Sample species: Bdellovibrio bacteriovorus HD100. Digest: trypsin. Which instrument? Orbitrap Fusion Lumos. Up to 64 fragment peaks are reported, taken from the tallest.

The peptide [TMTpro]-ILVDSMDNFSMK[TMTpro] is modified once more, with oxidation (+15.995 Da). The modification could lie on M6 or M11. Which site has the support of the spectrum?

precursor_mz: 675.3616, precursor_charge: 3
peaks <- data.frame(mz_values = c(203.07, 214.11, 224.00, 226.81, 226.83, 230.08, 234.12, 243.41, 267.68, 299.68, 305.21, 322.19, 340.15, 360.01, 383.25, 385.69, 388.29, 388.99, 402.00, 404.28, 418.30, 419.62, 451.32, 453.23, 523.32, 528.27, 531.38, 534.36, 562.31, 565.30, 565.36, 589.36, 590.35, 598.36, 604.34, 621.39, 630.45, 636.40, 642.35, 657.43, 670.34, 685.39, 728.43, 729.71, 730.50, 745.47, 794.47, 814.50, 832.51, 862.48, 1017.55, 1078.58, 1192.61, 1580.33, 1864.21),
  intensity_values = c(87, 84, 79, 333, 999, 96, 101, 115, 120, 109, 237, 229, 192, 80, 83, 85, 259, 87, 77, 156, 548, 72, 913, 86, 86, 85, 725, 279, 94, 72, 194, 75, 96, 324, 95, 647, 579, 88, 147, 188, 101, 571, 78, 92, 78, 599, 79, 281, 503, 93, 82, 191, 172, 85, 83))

y2 at 598.36, y3 at 685.39 and b7 at 1078.58 can be matched with the modification on M11, but not with it on M6. With the modification at M11, the peptide reads [TMTpro]-ILVDSMDNFSM[Oxidation]K[TMTpro].

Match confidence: confident, 99%
Fragment annotation:
* 451.32 = y1 +K[TMTpro]
* 598.36 = y2 +M[Oxidation]
* 299.68 = y2++
* 685.39 = y3 +S
* 418.30 = b1 +[TMTpro]-I
* 531.38 = b2 +L
* 630.45 = b3 +V
* 745.47 = b4 +D
* 832.51 = b5 +S
* 1078.58 = b7 +MD
* 1192.61 = b8 +N
* 534.36 = y2-CH4SO
* 267.68 = y2-CH4SO++
* 621.39 = y3-CH4SO
* 814.50 = b5-H2O
* 203.07 = DS internal
* 230.08 = DN internal
* 305.21 = whole tag